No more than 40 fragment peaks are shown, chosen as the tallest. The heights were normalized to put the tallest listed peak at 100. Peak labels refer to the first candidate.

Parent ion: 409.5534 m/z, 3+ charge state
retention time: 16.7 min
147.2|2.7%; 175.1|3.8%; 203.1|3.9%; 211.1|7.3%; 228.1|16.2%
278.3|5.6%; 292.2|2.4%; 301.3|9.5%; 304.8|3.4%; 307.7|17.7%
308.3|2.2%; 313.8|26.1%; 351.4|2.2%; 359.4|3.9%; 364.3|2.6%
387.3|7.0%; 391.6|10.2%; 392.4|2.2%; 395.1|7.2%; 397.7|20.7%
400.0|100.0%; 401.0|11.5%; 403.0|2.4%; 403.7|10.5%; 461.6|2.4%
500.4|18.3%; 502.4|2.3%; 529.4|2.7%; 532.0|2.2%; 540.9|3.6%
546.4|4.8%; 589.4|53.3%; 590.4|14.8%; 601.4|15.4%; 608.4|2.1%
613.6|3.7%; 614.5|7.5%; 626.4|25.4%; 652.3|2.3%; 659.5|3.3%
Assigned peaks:
y1: 147.2
b5++: 301.3
y6++: 313.8
y7++: 364.3
b3: 387.3
parent-H2O+++: 403.7
b4: 500.4
y5: 529.4
b10++: 540.9
b5: 601.4
y6: 626.4
Plausible peptides:
- RTELTPSHASK (confidence 99%)
Chemical formula: C51H87N17O18 | Precursor mass error: -2.5 ppm | Explained intensity: 28% | Measured neutral mass: 1225.638 Da | Residues whose order the peaks leave open: R1-E3, S7-S10

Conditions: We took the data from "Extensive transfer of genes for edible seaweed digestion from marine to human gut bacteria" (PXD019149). Origin (species): Bacteroides thetaiotaomicron. Experimental condition: strain: 3731. Digestion protease: trypsin. Setup: LTQ Orbitrap Classic, CID. MS2 resolution: low (0.5 m/z tolerance).